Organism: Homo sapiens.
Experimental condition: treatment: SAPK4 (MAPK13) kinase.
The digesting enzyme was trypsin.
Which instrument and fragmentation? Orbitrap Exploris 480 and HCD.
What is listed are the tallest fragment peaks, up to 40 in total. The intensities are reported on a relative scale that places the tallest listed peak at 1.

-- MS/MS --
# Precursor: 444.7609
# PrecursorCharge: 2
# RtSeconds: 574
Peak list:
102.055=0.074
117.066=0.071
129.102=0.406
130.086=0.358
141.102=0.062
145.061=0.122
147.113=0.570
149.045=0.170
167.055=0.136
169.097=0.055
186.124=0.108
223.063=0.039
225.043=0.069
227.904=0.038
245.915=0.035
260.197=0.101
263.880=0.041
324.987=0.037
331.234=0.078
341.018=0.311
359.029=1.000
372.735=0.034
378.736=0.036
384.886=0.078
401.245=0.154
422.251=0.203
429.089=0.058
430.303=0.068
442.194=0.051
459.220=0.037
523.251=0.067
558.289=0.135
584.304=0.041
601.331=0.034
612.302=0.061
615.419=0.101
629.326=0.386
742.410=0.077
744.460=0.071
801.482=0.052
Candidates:
#1 SGEK(+57.02)VAIK, very likely
Modified residues: carbamidomethylation on K4 | Formula: C38H69N11O13 | Calculated mass: 887.5076 Da | Precursor error: -0.4 ppm | Bond coverage: 7 of 7 | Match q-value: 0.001 | Protein: Mitogen-activated protein kinase 13 (MAPK13, O15264) | Protein positions: 47-54 | Taxon: Homo sapiens | Measured neutral mass: 887.507 Da
Explained peaks:
y1 +K	147.113
y2 +I	260.197
y3 +A	331.234
y4 +V	430.303
y5 +K(+57.02)	615.419
y6 +E	744.460
y6^2	372.735
y7 +G	801.482
y7^2	401.245
b2 +SG	145.061
b4 +EK(+57.02)	459.220
b5 +V	558.289
b6 +A	629.326
b7 +I	742.410
y1-H2O	129.102
y1-NH3	130.086
b4-NH3	442.194
b6-NH3	612.302
a2	117.066
a6	601.331
imm. E	102.055